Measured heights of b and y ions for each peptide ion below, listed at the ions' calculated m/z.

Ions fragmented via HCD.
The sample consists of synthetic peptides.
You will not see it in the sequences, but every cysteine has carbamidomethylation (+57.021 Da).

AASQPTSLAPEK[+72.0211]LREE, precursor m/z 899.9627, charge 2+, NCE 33
143.081 18 [b2]
230.114 6 [b3]
358.172 4 [b4]
433.204 5 [y3]
455.225 2 [b5]
546.288 6 [y4]
556.273 1 [b6]
721.380 5 [y12(2+)]
746.404 6 [y5]
756.389 1 [b8]
826.436 2 [b15(2+)]
827.426 2 [b9]
875.447 2 [y6]
972.500 100 [y7]
1043.537 51 [y8]
1156.621 17 [y9]
1243.653 21 [y10]
1344.701 13 [y11]
1441.753 92 [y12]

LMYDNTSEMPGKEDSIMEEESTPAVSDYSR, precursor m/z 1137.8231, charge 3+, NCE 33
175.119 19 [y1]
245.132 19 [b2]
425.214 34 [y3]
447.719 19 [y8(2+)]
627.273 25 [y5]
894.432 100 [y8]
995.479 37 [y9]
1082.511 35 [y10]
1164.021 19 [y21(2+)]
1211.554 25 [y11]
1340.596 25 [y12]
1469.639 18 [y13]

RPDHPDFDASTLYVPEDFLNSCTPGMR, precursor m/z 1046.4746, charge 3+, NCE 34
175.119 16 [y1]
359.667 5 [b6(2+)]
369.188 15 [b3]
433.201 3 [b7(2+)]
460.234 21 [y4]
490.715 30 [b8(2+)]
506.247 20 [b4]
526.233 39 [b9(2+)]
561.281 4 [y5]
569.749 15 [b10(2+)]
620.273 16 [b11(2+)]
676.815 15 [b12(2+)]
718.327 7 [b6]
721.312 9 [y6]
758.347 12 [b13(2+)]
762.334 8 [y13(2+)]
808.344 12 [y7]
922.387 19 [y8]
980.422 12 [b8]
1035.471 17 [y9]
1051.459 8 [b9]
1182.539 22 [y10]
1239.539 8 [b11]
1297.566 12 [y11]
1352.623 12 [b12]
1426.609 7 [y12]
1515.686 9 [b13]
1523.662 100 [y13]
1614.755 9 [b14]
1622.730 6 [y14]
1785.793 5 [y15]

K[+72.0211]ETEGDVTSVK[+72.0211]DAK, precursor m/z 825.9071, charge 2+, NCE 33
147.113 10 [y1]
218.150 20 [y2]
330.166 81 [b2]
333.177 25 [y3]
431.214 51 [b3]
533.293 67 [y4]
560.256 5 [b4]
632.361 21 [y5]
719.393 37 [y6]
732.305 9 [b6]
820.441 64 [y7]
831.373 3 [b7]
919.509 34 [y8]
932.421 2 [b8]
1034.536 19 [y9]
1091.558 82 [y10]
1118.521 2 [b10]
1220.600 35 [y11]
1321.648 100 [y12]
1433.664 5 [b12]
1450.691 22 [y13]

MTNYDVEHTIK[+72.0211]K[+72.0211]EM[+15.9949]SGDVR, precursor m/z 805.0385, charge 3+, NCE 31
175.119 81 [y1]
233.095 27 [b2]
274.187 100 [y2]
347.138 22 [b3]
405.177 1 [y7(2+)]
505.235 5 [y8(2+)]
510.202 13 [b4]
533.268 37 [y5]
546.227 17 [b9(2+)]
605.293 21 [y9(2+)]
680.303 8 [y6]
724.297 6 [b6]
809.346 27 [y7]
845.409 9 [y13(2+)]
894.943 6 [y14(2+)]
952.457 18 [y15(2+)]
990.399 2 [b8]
1009.462 15 [y8]
1033.989 6 [y16(2+)]
1091.010 5 [y17(2+)]
1091.446 5 [b9]
1141.534 15 [y18(2+)]
1204.530 10 [b10]
1209.578 20 [y9]
1322.662 11 [y10]
1404.646 7 [b11]
1560.769 10 [y12]

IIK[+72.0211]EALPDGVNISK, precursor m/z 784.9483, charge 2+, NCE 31
147.113 13 [y1]
227.175 11 [b2]
234.145 12 [y2]
347.229 7 [y3]
427.292 26 [b3]
461.272 11 [y4]
505.282 1 [b9(2+)]
556.334 9 [b4]
560.340 2 [y5]
617.362 20 [y6]
627.371 20 [b5]
668.380 1 [b12(2+)]
728.406 2 [y13(2+)]
732.389 3 [y7]
740.455 13 [b6]
829.441 100 [y8]
942.525 18 [y9]
952.535 1 [b8]
1013.563 31 [y10]
1108.625 1 [b10]
1142.605 26 [y11]
1342.721 19 [y12]
1422.784 1 [b13]

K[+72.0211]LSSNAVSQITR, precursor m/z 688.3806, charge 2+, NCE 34
175.119 10 [y1]
276.167 4 [y2]
314.207 15 [b2]
389.251 3 [y3]
401.239 19 [b3]
517.309 3 [y4]
604.341 20 [y5]
673.352 2 [b6]
703.410 15 [y6]
774.447 14 [y7]
888.490 13 [y8]
975.522 21 [y9]
1062.554 100 [y10]
1175.638 17 [y11]

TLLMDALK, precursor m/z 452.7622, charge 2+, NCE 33
147.113 80 [y1]
215.139 39 [b2]
260.197 17 [y2]
331.234 100 [y3]
446.261 19 [y4]
577.301 25 [y5]
690.385 78 [y6]
803.470 7 [y7]

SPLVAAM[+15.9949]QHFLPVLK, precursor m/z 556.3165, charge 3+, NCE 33
147.113 67 [y1]
185.092 98 [b2]
260.197 79 [y2]
298.176 70 [b3]
359.265 7 [y3]
397.245 14 [b4]
427.268 10 [y7(2+)]
456.318 100 [y4]
468.282 4 [b5]
549.774 7 [b10(2+)]
564.815 13 [y9(2+)]
569.402 24 [y5]
600.334 29 [y10(2+)]
606.316 9 [b11(2+)]
635.852 71 [y11(2+)]
685.387 75 [y12(2+)]
716.471 27 [y6]
741.929 26 [y13(2+)]
853.529 32 [y7]
981.588 12 [y8]
1128.623 7 [y9]
1199.661 7 [y10]
1270.698 8 [y11]

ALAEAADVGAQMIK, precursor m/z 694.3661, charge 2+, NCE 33
147.113 35 [y1]
185.128 100 [b2]
256.166 51 [b3]
260.197 13 [y2]
385.208 13 [b4]
391.237 9 [y3]
456.245 7 [b5]
519.296 14 [y4]
527.282 12 [b6]
590.333 14 [y5]
647.354 69 [y6]
746.423 35 [y7]
861.450 48 [y8]
1003.524 64 [y10]
1203.604 29 [y12]

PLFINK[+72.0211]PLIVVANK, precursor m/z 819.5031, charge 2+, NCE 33
147.113 15 [y1]
211.144 100 [b2]
261.156 26 [y2]
332.193 27 [y3]
358.213 79 [b3]
431.261 29 [y4]
441.758 6 [b7(2+)]
471.297 13 [b4]
498.300 3 [b8(2+)]
530.330 25 [y5]
554.842 4 [b9(2+)]
585.340 16 [b5]
643.414 9 [y6]
785.456 20 [b6]
853.551 76 [y8]
995.592 10 [b8]
1053.667 16 [y9]
1108.677 12 [b9]
1167.710 34 [y10]
1207.745 5 [b10]
1280.794 21 [y11]
1427.862 12 [y12]

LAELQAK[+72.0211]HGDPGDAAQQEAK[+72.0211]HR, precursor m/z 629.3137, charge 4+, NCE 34
175.119 58 [y1]
185.128 85 [b2]
256.651 1 [y3(2+)]
292.169 6 [y4(2+)]
312.178 33 [y2]
314.171 40 [b3]
356.690 4 [y5(2+)]
379.196 1 [b10(3+)]
420.720 7 [y6(2+)]
427.255 4 [b4]
460.560 4 [y12(3+)]
484.749 6 [y7(2+)]
512.294 26 [y3]
520.268 12 [y8(2+)]
555.314 1 [b5]
555.786 15 [y9(2+)]
563.596 7 [y15(3+)]
568.291 3 [b10(2+)]
583.331 62 [y4]
613.300 4 [y10(2+)]
630.301 76 [y16(3+)]
641.810 5 [y11(2+)]
653.980 5 [y17(3+)]
690.337 73 [y12(2+)]
696.667 3 [y18(3+)]
702.841 6 [b13(2+)]
712.374 81 [y5]
734.361 10 [y19(3+)]
735.026 7 [b20(3+)]
747.850 3 [y13(2+)]
776.361 14 [y14(2+)]
777.375 10 [y20(3+)]
801.055 9 [y21(3+)]
840.432 100 [y6]
844.890 38 [y15(2+)]
944.948 8 [y16(2+)]
968.491 56 [y7]
980.467 14 [y17(2+)]
1039.528 28 [y8]
1044.496 4 [y18(2+)]
1101.038 3 [y19(2+)]
1102.035 2 [b20(2+)]
1110.565 14 [y9]
1135.574 8 [b10]
1225.592 5 [y10]
1282.613 5 [y11]
1379.666 22 [y12]
1494.693 2 [y13]
1551.715 3 [y14]